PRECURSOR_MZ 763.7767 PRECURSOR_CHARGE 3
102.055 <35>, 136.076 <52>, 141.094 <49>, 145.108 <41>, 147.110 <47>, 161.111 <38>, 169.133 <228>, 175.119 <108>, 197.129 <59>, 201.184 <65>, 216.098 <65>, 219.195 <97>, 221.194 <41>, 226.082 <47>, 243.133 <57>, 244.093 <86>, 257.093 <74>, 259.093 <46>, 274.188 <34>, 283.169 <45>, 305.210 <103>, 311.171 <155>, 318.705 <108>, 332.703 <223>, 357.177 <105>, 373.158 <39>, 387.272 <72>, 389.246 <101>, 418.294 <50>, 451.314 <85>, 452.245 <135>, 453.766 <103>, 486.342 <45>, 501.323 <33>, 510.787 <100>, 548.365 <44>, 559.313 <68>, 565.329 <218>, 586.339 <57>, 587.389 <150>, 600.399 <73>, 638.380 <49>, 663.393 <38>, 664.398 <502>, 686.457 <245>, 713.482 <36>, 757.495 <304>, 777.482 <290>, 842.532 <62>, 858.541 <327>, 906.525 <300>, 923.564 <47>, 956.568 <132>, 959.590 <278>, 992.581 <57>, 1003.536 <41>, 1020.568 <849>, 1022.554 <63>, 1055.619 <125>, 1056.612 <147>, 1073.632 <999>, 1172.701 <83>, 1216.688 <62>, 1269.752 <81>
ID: [+304.2054]-M[+15.9949]LVIENPVNTTAVTVLVR
Reliability: 0.99
Lower-ranked matches: none close
Modifications: an iTRAQ 8-plex tag on the N-terminus and oxidation on M1
Elemental formula: C94[13C]7H177N26[15N]O30S
Calculated mass: 2288.3081 Da
Explained intensity: 79%
Cleavages seen: 17 of 17
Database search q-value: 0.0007
Source protein: T-complex protein 1 subunit epsilon (PHATRDRAFT_21430, B7G2T8)
Protein's organism: Phaeodactylum tricornutum
Assignments:
102.055 <35> immonium E, 136.076 <52> unassigned, 141.094 <49> unassigned, 145.108 <41> unassigned, 147.110 <47> unassigned, 161.111 <38> unassigned, 169.133 <228> internal-PV-CO, 175.119 <108> y1, 197.129 <59> internal-PV, 201.184 <65> unassigned, 216.098 <65> internal-NT, 219.195 <97> unassigned, 221.194 <41> unassigned, 226.082 <47> internal-EN-H2O, 243.133 <57> internal-IE, 244.093 <86> internal-EN, 257.093 <74> unassigned, 259.093 <46> unassigned, 274.188 <34> y2, 283.169 <45> unassigned, 305.210 <103> intact tag, 311.171 <155> internal-NPV, 318.705 <108> unassigned, 332.703 <223> unassigned, 357.177 <105> internal-IEN, 373.158 <39> unassigned, 387.272 <72> y3, 389.246 <101> unassigned, 418.294 <50> unassigned, 451.314 <85> unassigned, 452.245 <135> b1, 453.766 <103> unassigned, 486.342 <45> y4, 501.323 <33> unassigned, 510.787 <100> unassigned, 548.365 <44> unassigned, 559.313 <68> unassigned, 565.329 <218> b2, 586.339 <57> unassigned, 587.389 <150> y5, 600.399 <73> b3-CH4SO, 638.380 <49> unassigned, 663.393 <38> unassigned, 664.398 <502> b3, 686.457 <245> y6, 713.482 <36> b4-CH4SO, 757.495 <304> y7, 777.482 <290> b4, 842.532 <62> b5-CH4SO, 858.541 <327> y8, 906.525 <300> b5, 923.564 <47> unassigned, 956.568 <132> b6-CH4SO, 959.590 <278> y9, 992.581 <57> a6, 1003.536 <41> b6-NH3, 1020.568 <849> b6, 1022.554 <63> unassigned, 1055.619 <125> y10-H2O, 1056.612 <147> y10-NH3, 1073.632 <999> y10, 1172.701 <83> y11, 1216.688 <62> b8, 1269.752 <81> y12

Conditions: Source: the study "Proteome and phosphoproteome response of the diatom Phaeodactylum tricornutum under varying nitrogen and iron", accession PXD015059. Taxonomy: Phaeodactylum tricornutum. Conditions of this sample: material: cells. The peptides result from digestion with trypsin. Instrument | LTQ Orbitrap Velos.